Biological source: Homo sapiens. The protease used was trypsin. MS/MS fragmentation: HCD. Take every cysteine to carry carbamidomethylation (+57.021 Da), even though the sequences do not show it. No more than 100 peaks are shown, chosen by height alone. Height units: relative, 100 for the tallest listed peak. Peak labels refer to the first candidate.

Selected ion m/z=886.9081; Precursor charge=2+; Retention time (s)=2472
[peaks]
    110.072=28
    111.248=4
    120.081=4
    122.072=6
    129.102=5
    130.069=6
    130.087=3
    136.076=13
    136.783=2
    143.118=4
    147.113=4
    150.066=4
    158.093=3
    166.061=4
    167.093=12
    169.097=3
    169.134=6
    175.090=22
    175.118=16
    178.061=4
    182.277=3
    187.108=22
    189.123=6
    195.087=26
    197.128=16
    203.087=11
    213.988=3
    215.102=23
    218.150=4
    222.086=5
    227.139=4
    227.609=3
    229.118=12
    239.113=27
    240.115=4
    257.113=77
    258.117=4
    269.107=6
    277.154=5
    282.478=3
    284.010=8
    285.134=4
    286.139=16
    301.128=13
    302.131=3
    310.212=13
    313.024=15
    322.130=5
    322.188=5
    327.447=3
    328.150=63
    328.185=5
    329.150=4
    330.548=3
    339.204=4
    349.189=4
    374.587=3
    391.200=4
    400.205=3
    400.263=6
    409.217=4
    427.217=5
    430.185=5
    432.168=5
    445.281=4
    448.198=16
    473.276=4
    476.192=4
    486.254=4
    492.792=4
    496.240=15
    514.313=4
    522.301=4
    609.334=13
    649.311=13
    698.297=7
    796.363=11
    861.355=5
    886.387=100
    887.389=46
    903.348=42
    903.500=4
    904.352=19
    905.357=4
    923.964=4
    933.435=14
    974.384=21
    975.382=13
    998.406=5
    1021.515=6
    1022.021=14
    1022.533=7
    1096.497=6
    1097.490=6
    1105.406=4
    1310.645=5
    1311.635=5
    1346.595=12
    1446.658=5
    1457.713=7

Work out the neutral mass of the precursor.
Mass (neutral) 1771.802 Da, computed as (m/z − 1.00728) × 2.

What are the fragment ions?
257.113	b(2)
328.150	b(3)
110.072	Imm-H
448.198	int. YHF
496.240	b(5)-H2O
933.435	y(7)
649.311	y(5)
136.076	Imm-Y
229.118	a(2)
1346.595	y(10)
1096.497	y(8)
129.102	y(1)-H2O
432.168	int. YHM
427.217	b(4)
218.150	y(2)
147.113	y(1)
329.150	b(3) isotope
258.117	b(2) isotope
349.189	y(3)
120.081	Imm-F
486.254	y(4)
130.087	y(1)-NH3

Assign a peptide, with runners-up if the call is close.
* (ac)-DVAVSYYHFYHMAK [0.99]

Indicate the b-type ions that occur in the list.
b2, b3 and b4.

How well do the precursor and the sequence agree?
theoretical_mz=886.9087; error=-0.7 ppm.

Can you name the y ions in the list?
y1, y2, y3, y4, y5, y7, y8 and y10.